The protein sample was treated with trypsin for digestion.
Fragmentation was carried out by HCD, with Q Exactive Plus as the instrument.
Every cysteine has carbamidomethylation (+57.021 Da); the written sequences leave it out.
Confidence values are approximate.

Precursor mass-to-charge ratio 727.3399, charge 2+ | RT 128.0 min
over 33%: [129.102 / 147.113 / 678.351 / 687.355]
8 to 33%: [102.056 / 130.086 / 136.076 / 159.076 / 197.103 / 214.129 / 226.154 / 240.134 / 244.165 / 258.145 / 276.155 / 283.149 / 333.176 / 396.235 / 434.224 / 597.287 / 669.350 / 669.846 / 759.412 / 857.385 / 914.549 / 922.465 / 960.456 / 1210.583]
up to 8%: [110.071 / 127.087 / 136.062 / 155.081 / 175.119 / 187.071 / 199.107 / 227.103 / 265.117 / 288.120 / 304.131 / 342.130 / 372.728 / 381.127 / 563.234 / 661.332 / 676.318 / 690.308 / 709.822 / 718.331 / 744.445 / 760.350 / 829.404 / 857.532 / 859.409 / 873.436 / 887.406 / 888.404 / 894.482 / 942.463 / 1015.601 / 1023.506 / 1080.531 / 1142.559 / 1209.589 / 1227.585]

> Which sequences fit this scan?
  GRS[Phospho]ISLYYTGEK, secure, 99%

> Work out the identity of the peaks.
Imm-E 102.06 | y1-H2O+ 129.10 | y1-NH3+ 130.09 | Imm-Y 136.08 | y1+ 147.11 | int(TG) 159.08 | int(GE) 187.07 | b2-NH3+ 197.10 | b2+ 214.13 | y2-H2O+ 258.15 | int(YT) 265.12 | y2+ 276.16 | b3-H3PO4+ 283.15 | int(TGE) 288.12 | y3+ 333.18 | b3+ 381.13 | b4-H3PO4+ 396.24 | y4+ 434.22 | b5-H2O+ 563.23 | y5+ 597.29 | b6-H2O+ 676.32 | p-H3PO4++ 678.35 | y11-NH3++ 690.31 | p-H2O++ 718.33 | b7-H3PO4+ 759.41 | y6+ 760.35 | b7+ 857.39 | y7+ 873.44 | y8-H2O+ 942.46 | b11-H3PO4+ 1209.59 | b11-H3PO4+ iso1 1210.58

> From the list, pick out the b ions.
b2, b3 and b7.